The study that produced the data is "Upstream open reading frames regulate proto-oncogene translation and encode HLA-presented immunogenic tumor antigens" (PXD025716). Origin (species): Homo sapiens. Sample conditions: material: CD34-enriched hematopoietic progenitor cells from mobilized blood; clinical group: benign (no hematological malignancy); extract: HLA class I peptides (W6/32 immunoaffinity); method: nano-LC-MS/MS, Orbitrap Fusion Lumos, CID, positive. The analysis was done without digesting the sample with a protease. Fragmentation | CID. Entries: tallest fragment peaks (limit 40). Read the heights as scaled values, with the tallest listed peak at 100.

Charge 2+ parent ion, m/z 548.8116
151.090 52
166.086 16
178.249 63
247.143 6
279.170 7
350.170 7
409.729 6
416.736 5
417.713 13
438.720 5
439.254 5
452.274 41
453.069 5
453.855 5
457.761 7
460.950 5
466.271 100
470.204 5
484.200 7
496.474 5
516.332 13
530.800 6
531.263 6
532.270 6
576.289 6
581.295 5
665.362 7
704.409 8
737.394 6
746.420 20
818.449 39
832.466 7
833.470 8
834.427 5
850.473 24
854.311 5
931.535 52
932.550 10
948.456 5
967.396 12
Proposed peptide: VFIRSTNIF - almost certain
Elemental formula: C52H81N13O13; Precursor error: +0.9 ppm; Bond coverage: 6 of 8; Order not fixed by the main ion series: V1-F2, S5-T6
Assignments:
166.086 → y1 +F
279.170 → y2 +I
581.295 → y5 +STN
737.394 → y6 +R
850.473 → y7 +I
247.143 → b2 +VF
516.332 → b4 +IR
704.409 → b6 +ST
818.449 → b7 +N
409.729 → b7^2
931.535 → b8 +I
466.271 → b8^2
832.466 → y7-H2O
416.736 → y7-H2O^2
457.761 → b8-NH3^2